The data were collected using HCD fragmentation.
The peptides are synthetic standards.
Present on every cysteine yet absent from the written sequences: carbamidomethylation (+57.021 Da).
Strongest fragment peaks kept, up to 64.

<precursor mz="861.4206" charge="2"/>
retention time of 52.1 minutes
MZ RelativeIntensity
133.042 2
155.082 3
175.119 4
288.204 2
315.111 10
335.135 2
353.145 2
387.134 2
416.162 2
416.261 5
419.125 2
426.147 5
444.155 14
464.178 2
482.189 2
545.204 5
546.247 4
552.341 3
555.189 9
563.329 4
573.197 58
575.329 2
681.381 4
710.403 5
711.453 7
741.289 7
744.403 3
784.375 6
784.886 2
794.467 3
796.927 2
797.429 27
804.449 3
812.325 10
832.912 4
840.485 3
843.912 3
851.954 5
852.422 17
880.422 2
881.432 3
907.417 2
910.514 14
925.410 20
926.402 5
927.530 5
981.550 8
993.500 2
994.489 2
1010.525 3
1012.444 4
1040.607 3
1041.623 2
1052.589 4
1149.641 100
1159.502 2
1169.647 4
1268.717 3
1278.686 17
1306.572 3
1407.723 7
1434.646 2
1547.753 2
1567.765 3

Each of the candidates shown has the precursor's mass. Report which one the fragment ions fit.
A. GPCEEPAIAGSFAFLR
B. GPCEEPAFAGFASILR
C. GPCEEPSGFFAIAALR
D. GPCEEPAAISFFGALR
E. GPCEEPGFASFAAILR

Best fit: D
b and y ions with a match: 19 for A, 17 for B, 15 for C, 27 for D and 15 for E.

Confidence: confident, 99%
Annotated peaks:
| m/z | ion |
|---|---|
| 133.042 | Imm-C(cam) |
| 155.082 | b2 |
| 175.119 | y1 |
| 288.204 | y2 |
| 315.111 | b3 |
| 387.134 | int(PCE) |
| 416.162 | a4 |
| 416.261 | y4 |
| 419.125 | int(CEE) |
| 426.147 | b4-H2O |
| 444.155 | b4 |
| 545.204 | a5 |
| 555.189 | b5-H2O |
| 563.329 | y5 |
| 573.197 | b5 |
| 575.329 | y11²⁺ |
| 710.403 | y6 |
| 741.289 | b7 |
| 784.375 | y14²⁺ |
| 797.429 | y7 |
| 812.325 | b8 |
| 832.912 | y15²⁺ |
| 852.422 | precursor-H2O²⁺ |
| 910.514 | y8 |
| 925.410 | b9 |
| 981.550 | y9 |
| 1012.444 | b10 |
| 1052.589 | y10 |
| 1149.641 | y11 |
| 1159.502 | b11 |
| 1278.686 | y12 |
| 1306.572 | b12 |
| 1407.723 | y13 |
| 1434.646 | b14 |
| 1567.765 | y14 |